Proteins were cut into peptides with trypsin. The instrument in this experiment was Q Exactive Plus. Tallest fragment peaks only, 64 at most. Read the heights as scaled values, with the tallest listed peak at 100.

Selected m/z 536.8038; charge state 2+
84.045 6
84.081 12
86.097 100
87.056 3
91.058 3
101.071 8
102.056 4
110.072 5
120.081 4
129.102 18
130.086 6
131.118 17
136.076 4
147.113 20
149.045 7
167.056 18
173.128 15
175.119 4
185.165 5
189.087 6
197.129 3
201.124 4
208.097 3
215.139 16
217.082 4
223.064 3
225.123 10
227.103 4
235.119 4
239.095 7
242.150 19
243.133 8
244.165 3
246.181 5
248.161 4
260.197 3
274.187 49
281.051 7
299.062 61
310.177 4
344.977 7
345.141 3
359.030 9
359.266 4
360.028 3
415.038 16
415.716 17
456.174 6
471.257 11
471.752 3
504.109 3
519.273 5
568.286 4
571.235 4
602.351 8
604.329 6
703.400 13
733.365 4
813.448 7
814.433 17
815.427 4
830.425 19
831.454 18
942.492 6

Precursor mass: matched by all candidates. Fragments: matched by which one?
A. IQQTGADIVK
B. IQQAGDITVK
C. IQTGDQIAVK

A
Matched b and y fragment ions: 8 for A, 5 for B and 4 for C.

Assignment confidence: firm, 99%
Fragment matches: 86.10 (immonium L/I), 147.11 (y1), 242.15 (b2), 831.45 (y8), 129.10 (y1-H2O), 814.43 (y8-NH3), 703.40 (y7), 84.08 (immonium K-NH3), 471.26 (b4), 225.12 (b2-NH3), 101.07 (immonium Q), 602.35 (y6), 813.45 (y8-H2O), 84.05 (immonium Q-NH3), 942.49 (y9-NH3), 130.09 (y1-NH3), 246.18 (y2), 359.27 (y3), 345.14 (int TGAD), 471.75 (y9-NH3^2+)